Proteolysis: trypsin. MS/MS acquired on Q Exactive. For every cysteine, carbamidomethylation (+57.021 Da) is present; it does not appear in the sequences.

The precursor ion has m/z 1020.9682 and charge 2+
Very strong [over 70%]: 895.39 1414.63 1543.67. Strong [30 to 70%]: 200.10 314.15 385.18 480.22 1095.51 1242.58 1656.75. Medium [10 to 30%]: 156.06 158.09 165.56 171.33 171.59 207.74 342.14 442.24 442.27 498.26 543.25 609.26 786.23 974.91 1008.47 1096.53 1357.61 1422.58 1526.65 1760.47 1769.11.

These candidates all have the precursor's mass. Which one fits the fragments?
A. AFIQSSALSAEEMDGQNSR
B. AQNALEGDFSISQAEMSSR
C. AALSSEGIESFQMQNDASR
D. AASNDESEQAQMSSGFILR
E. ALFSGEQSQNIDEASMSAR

B; AQNALEGDFSISQAEMSSR.

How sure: very strong
Peak assignments:
y13	1414.63
y14	1543.67
y8	895.39
b3	314.15
b4	385.18
b2	200.10
y11	1242.58
y10	1095.51
y4	480.22
y15	1656.75
y14-NH3	1526.65
y12	1357.61
y9	1008.47
y5	609.26
b5	498.26
y1-NH3	158.09